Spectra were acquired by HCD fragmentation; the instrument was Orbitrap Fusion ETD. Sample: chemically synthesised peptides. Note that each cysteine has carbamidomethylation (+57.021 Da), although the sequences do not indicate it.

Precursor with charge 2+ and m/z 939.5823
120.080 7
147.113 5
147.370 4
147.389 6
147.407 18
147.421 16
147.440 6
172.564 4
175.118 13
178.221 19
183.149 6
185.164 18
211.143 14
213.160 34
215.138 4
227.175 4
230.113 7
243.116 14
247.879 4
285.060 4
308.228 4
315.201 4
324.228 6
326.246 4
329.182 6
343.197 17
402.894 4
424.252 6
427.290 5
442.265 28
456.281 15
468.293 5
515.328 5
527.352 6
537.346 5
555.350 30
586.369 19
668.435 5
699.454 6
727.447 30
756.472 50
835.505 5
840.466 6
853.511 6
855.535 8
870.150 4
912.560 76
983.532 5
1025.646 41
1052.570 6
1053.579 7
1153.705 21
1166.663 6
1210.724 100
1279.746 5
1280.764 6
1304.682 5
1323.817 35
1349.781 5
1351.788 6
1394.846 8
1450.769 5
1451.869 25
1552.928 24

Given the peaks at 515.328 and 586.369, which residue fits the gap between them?
The gap equals 71.041 and corresponds to alanine (A), which has a residue mass of 71.037.

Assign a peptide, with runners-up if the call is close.
VLITGALGQLGVGLANLLR (0.99)

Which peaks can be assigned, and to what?
y1 (175.12), a2 (185.16), b2 (213.16), int(IT) (215.14), int(LI) (227.18), int(TGA) (230.11), b3-H2O (308.23), b3 (326.25), int(ITGA) (343.20), b4 (427.29), y4 (515.33), a6 (527.35), b6-H2O (537.35), b6 (555.35), y5 (586.37), b7 (668.44), y6 (699.45), y7 (756.47), b9-H2O (835.51), b9 (853.51), y8 (855.54), y9 (912.56), y10 (1025.65), y11 (1153.71), y12 (1210.72), y13 (1323.82), y14 (1394.85), y15 (1451.87), y16 (1552.93)